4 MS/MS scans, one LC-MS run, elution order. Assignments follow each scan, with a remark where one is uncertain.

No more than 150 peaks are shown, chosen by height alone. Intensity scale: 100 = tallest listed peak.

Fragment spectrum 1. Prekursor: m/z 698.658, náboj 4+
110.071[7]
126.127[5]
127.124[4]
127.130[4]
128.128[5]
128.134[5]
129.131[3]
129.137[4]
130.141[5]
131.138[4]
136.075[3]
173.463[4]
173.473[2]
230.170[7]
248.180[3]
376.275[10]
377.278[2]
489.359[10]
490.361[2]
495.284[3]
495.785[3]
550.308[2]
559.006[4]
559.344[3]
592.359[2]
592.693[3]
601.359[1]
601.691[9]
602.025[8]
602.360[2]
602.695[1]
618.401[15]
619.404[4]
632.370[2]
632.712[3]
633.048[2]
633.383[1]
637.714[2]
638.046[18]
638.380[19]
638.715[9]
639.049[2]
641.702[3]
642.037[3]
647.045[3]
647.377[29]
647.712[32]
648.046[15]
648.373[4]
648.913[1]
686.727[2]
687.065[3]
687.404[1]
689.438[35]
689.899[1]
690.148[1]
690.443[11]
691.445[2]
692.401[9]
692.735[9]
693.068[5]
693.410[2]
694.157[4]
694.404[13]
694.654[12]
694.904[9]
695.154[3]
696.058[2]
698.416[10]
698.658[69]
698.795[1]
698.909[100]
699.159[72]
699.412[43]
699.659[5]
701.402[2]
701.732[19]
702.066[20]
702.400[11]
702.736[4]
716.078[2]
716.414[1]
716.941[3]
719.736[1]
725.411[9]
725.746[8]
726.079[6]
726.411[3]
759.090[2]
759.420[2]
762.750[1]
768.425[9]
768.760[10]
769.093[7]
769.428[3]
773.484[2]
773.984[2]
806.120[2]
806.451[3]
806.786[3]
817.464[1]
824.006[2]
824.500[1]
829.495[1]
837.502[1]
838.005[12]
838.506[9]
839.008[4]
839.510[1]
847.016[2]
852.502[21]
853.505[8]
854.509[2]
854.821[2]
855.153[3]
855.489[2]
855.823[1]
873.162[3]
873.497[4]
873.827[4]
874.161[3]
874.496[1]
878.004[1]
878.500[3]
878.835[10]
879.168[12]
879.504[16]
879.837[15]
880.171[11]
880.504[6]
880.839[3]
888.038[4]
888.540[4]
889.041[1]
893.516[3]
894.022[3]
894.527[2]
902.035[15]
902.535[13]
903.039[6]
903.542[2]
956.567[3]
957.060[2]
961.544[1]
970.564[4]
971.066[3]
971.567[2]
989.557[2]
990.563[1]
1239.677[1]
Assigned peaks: y1 (376.275), y2 (489.359), y3 (618.401), y4 (689.438), y5 (852.502), y6 (989.557), y6^2 (495.284), b8^2 (716.941), b9^2 (773.484), b10^2 (838.005), b10^3 (559.006), b11^2 (902.035), b11^3 (601.691), b12^2 (970.564), b12^3 (647.377), b13^3 (701.732), b14^3 (725.411), b15^3 (768.425), b16^3 (806.120), y7-18^2 (550.308), b10-17^2 (829.495), b11-17^2 (893.516), parent-18^4 (694.157), parent-17^4 (694.404), parent^4 (698.658), imm. H (110.071), imm. Y (136.075), intact tag (230.170), reporter ion (126.127), reporter ion (127.124), reporter ion (127.130), reporter ion (128.128), reporter ion (128.134), reporter ion (129.131), reporter ion (129.137), reporter ion (130.141), reporter ion (131.138), y1 isotope (377.278), y2 isotope (490.361), y6^2 isotope (495.785), b10^3 isotope (559.344), b11^3 isotope (602.025), b11^3 2nd isotope (602.360), b11^3 3rd isotope (602.695), y3 isotope (619.404), b12^3 isotope (647.712), b12^3 2nd isotope (648.046), y4 isotope (690.443), y4 2nd isotope (691.445), parent-17^4 isotope (694.654), parent-17^4 2nd isotope (694.904), parent-17^4 3rd isotope (695.154), parent^4 isotope (698.909), parent^4 2nd isotope (699.159), parent^4 3rd isotope (699.412), b13^3 isotope (702.066), b13^3 2nd isotope (702.400), b13^3 3rd isotope (702.736), b14^3 isotope (725.746), b14^3 2nd isotope (726.079), b14^3 3rd isotope (726.411), b15^3 isotope (768.760), b15^3 2nd isotope (769.093), b15^3 3rd isotope (769.428), b9^2 isotope (773.984), b16^3 isotope (806.451), b16^3 2nd isotope (806.786), b10^2 isotope (838.506), b10^2 2nd isotope (839.008), b10^2 3rd isotope (839.510), y5 isotope (853.505), y5 2nd isotope (854.509), b11-17^2 isotope (894.022), b11-17^2 2nd isotope (894.527), b11^2 isotope (902.535), b11^2 2nd isotope (903.039), b11^2 3rd isotope (903.542), b12^2 isotope (971.066), b12^2 2nd isotope (971.567), y6 isotope (990.563)
Call: [TMT6plex]-LVRPGK[TMT6plex]EH[Carbamidomethyl]LEQHYAELK[TMT6plex] [low, 45%]; [TMT6plex]-LVRPGK[TMT6plex]E[Carbamidomethyl]HLEQHYAELK[TMT6plex] [very low, 30%]
Too few site-determining ions to place the modification firmly.

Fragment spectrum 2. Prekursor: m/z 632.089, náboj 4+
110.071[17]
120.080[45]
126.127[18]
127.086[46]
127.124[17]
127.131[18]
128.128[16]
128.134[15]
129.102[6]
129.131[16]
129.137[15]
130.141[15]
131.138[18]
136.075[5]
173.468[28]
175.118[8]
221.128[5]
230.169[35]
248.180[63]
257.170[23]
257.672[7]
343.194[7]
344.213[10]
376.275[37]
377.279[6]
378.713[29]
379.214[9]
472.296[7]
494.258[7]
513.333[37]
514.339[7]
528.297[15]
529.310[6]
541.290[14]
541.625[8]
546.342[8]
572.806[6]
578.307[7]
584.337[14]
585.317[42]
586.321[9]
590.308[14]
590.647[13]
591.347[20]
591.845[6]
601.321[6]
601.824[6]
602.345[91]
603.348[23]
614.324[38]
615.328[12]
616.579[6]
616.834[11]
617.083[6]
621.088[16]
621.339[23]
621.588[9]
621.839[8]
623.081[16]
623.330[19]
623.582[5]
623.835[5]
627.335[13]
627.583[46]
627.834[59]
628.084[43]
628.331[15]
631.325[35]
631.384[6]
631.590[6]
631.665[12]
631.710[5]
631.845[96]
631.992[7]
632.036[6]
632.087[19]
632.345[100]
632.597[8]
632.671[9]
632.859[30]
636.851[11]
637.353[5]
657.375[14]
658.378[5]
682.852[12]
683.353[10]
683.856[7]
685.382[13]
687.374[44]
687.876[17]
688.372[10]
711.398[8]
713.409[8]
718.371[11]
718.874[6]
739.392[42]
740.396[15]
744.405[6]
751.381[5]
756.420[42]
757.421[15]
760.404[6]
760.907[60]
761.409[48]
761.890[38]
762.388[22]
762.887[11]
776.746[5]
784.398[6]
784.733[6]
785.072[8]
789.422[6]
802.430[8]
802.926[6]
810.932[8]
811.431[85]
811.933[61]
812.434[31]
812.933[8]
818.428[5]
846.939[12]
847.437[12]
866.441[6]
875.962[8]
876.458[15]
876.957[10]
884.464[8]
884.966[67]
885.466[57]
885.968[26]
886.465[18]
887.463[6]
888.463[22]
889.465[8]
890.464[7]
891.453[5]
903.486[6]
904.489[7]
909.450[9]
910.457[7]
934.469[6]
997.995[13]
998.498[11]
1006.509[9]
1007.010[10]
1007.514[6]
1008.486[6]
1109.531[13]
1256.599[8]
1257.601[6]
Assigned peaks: y1 (175.118), y6 (614.324), y9^2 (601.321), y10^2 (682.852), y11^2 (718.371), y12^2 (761.890), y13^2 (818.428), y14^2 (846.939), y17^2 (997.995), b2 (472.296), b4 (657.375), b5 (744.405), b7 (888.463), imm. Y (136.075), intact tag (230.169), reporter ion (126.127), reporter ion (127.124), reporter ion (127.131), reporter ion (128.128), reporter ion (128.134), reporter ion (129.131), reporter ion (129.137), reporter ion (130.141), reporter ion (131.138), y9^2 isotope (601.824), y6 isotope (615.328), b4 isotope (658.378), y10^2 isotope (683.353), y10^2 2nd isotope (683.856), y11^2 isotope (718.874), y12^2 isotope (762.388), y12^2 2nd isotope (762.887), y14^2 isotope (847.437), b7 isotope (889.465), b7 2nd isotope (890.464), y17^2 isotope (998.498)
Call: [TMT6plex]-IEGQSSGLSAYK[TMT6plex]DDPEAAAR at M+2 [fairly high, 90%]
Elemental formula: C102[13C]8H177N27[15N]2O38
Calculated monoisotopic mass: 2522.3018 Da
Cleavages seen: 12 of 19
Organism: Chaetomium thermophilum

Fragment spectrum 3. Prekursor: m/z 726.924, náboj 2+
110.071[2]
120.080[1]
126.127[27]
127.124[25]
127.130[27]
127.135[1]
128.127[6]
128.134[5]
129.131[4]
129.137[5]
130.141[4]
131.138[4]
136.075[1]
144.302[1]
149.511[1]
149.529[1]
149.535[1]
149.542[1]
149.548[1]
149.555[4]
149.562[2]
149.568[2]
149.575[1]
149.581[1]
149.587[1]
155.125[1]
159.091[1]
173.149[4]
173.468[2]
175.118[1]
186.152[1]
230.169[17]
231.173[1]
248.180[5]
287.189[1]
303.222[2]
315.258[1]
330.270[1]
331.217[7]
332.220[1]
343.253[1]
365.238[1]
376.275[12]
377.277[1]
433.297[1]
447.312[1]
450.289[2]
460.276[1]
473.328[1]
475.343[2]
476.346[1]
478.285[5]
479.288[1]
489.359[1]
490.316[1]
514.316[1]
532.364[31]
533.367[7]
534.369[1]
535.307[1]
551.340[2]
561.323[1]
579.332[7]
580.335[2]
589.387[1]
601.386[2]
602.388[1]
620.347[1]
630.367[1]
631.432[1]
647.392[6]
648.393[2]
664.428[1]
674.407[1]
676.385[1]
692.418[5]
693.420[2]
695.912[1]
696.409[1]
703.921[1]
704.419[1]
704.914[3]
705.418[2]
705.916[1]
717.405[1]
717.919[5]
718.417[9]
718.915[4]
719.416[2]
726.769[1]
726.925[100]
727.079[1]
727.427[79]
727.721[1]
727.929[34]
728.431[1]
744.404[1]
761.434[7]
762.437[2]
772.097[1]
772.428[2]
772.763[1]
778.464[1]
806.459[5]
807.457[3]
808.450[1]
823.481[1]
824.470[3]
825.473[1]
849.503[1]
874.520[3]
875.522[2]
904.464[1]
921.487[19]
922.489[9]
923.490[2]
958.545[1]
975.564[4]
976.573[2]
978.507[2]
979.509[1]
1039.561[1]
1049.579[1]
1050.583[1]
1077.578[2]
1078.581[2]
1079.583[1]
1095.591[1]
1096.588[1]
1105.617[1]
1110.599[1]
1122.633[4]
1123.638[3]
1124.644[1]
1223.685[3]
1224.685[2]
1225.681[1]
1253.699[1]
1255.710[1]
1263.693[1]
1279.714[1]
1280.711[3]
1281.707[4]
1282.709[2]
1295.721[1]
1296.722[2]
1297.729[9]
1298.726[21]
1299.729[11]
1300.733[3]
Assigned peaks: y1 (376.275), y2 (475.343), y3 (532.364), y4 (647.392), y5 (761.434), y6 (874.520), y7 (975.564), y8 (1122.633), b1 (331.217), b2 (478.285), b3 (579.332), b4 (692.418), b5 (806.459), b6 (921.487), b7 (978.507), b8 (1077.578), y4-17 (630.367), y5-17 (744.404), y7-17 (958.545), b2-18 (460.276), b3-18 (561.323), b4-18 (674.407), b6-17 (904.464), a1 (303.222), a2 (450.289), a3 (551.340), a5 (778.464), a8 (1049.579), parent-18^2 (717.919), parent-17^2 (718.417), parent^2 (726.925), imm. F (120.080), intact tag (230.169), reporter ion (126.127), reporter ion (127.124), reporter ion (127.130), reporter ion (127.135), reporter ion (128.127), reporter ion (128.134), reporter ion (129.131), reporter ion (129.137), reporter ion (130.141), reporter ion (131.138), intact tag isotope (231.173), b1 isotope (332.220), y1 isotope (377.277), y2 isotope (476.346), b2 isotope (479.288), y3 isotope (533.367), y3 2nd isotope (534.369), b3 isotope (580.335), y4 isotope (648.393), b4 isotope (693.420), parent-17^2 isotope (718.915), parent-17^2 2nd isotope (719.416), parent^2 isotope (727.427), parent^2 2nd isotope (727.929), parent^2 3rd isotope (728.431), y5 isotope (762.437), b5 isotope (807.457), y6 isotope (875.522), b6 isotope (922.489), b6 2nd isotope (923.490), y7 isotope (976.573), b7 isotope (979.509), a8 isotope (1050.583), b8 isotope (1078.581), b8 2nd isotope (1079.583), y8 isotope (1123.638), y8 2nd isotope (1124.644)
Call: [TMT6plex]-TFTLNN[Deamidated]GVK[TMT6plex] [high, 99%]
Elemental formula: C60[13C]8H111N13[15N]2O19
Calculated monoisotopic mass: 1451.8390 Da
Cleavages seen: 8 of 8
Organism: Chaetomium thermophilum

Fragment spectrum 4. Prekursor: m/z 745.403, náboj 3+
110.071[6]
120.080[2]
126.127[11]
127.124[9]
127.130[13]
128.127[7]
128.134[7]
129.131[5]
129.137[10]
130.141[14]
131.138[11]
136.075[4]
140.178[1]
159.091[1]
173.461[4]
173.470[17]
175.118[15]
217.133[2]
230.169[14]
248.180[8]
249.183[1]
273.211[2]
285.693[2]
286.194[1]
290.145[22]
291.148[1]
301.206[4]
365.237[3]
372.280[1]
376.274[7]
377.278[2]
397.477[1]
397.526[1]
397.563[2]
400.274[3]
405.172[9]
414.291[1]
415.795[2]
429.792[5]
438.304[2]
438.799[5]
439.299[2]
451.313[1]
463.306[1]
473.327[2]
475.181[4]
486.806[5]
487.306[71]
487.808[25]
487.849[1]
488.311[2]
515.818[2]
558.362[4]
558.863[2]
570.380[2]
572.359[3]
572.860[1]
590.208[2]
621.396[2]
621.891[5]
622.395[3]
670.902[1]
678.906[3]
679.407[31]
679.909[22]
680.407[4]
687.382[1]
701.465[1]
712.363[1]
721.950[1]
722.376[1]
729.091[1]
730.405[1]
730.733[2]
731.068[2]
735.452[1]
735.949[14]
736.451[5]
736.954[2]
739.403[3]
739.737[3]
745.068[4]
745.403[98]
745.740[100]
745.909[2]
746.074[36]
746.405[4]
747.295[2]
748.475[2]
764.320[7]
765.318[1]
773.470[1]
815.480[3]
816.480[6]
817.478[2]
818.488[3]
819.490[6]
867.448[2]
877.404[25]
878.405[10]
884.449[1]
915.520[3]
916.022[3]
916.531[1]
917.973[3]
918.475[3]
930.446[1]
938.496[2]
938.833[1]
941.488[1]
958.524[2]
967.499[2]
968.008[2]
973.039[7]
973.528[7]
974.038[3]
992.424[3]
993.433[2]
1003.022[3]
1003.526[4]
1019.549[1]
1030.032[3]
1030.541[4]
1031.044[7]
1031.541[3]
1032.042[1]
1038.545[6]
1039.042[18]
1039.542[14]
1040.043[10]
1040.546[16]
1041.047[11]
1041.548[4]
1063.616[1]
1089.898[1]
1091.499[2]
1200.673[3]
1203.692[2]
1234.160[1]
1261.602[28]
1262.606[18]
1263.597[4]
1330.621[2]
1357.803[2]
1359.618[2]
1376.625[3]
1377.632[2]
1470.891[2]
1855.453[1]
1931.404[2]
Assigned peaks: y1 (175.118), y2 (290.145), y3 (405.172), y6 (764.320), y7 (877.404), y8 (992.424), y9 (1091.499), y11 (1261.602), y12 (1376.625), y13^2 (867.448), y14^2 (917.973), y15^2 (967.499), b1 (301.206), b2 (400.274), b4^2 (429.792), b5^2 (487.306), b6^2 (515.818), b7^2 (572.359), b8^2 (621.891), b9 (1357.803), b9^2 (679.407), b10 (1470.891), b10^2 (735.949), b13^2 (915.520), b14^2 (973.039), b15^2 (1030.541), y6-17 (747.295), a1 (273.211), a2 (372.280), a3 (473.327), parent-18^3 (739.403), parent^3 (745.403), PFDD internal (475.181), PFDDD internal (590.208), imm. F (120.080), intact tag (230.169), reporter ion (126.127), reporter ion (127.124), reporter ion (127.130), reporter ion (128.127), reporter ion (128.134), reporter ion (129.131), reporter ion (129.137), reporter ion (130.141), reporter ion (131.138), y2 isotope (291.148), b5^2 isotope (487.808), b5^2 2nd isotope (488.311), b7^2 isotope (572.860), b8^2 isotope (622.395), b9^2 isotope (679.909), b9^2 2nd isotope (680.407), b10^2 isotope (736.451), b10^2 2nd isotope (736.954), parent-18^3 isotope (739.737), parent^3 isotope (745.740), parent^3 2nd isotope (746.074), parent^3 3rd isotope (746.405), y6 isotope (765.318), y7 isotope (878.405), b13^2 isotope (916.022), b13^2 2nd isotope (916.531), y14^2 isotope (918.475), y15^2 isotope (968.008), y8 isotope (993.433), b15^2 isotope (1031.044), b15^2 2nd isotope (1031.541), b15^2 3rd isotope (1032.042), y11 isotope (1262.606), y12 isotope (1377.632)
Call: [TMT6plex]-AVTK[TMT6plex]N[Deamidated]GIVDLPFDDDR [high, 99%]
Elemental formula: C93[13C]8H162N22[15N]2O32
Calculated monoisotopic mass: 2233.1996 Da
Cleavages seen: 13 of 15
Organism: Chaetomium thermophilum

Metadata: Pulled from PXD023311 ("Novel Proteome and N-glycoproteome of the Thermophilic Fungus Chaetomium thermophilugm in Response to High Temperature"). The sample originates from Thermochaetoides thermophila. Conditions of this sample: strain: CGMCC 3.17990; material: mycelium; medium: CCM medium; time: 3 days growth; temperature: 30, 50 and 55 °C mixed in one TMT set; fraction: 10. Protein digestion was performed with trypsin. Acquisition details: instrument Q Exactive Plus, fragmentation HCD.